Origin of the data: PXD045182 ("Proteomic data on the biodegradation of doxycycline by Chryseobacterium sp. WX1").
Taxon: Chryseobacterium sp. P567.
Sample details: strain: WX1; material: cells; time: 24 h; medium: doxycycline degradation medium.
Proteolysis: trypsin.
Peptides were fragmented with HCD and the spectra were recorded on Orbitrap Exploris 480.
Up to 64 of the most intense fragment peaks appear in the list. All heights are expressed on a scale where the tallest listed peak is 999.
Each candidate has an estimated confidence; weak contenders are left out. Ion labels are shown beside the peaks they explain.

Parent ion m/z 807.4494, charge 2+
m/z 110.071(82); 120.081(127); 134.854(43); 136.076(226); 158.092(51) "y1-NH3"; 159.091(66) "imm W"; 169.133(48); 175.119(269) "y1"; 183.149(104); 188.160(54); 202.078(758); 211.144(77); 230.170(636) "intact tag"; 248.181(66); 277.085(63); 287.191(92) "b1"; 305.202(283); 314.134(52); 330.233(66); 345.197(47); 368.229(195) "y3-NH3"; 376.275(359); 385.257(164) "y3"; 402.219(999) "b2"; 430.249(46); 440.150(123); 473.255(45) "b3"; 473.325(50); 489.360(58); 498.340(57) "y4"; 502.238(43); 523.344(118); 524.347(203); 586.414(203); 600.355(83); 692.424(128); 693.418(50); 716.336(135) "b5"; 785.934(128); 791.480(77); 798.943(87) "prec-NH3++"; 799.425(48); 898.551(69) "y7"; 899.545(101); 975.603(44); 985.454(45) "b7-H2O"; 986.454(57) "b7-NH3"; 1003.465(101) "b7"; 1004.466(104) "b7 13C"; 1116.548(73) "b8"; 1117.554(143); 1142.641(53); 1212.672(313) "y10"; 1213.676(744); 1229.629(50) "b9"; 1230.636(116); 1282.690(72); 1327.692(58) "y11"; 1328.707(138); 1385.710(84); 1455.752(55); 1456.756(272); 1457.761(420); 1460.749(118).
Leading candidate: (tmt)-GN(deam)ANEWTLLPLR
Assignment confidence: 99%
Lower-ranked matches: nothing close
Precursor neutral mass: 1612.884 Da
Order taken from the database: N4-E5, W6-T7, P10-L11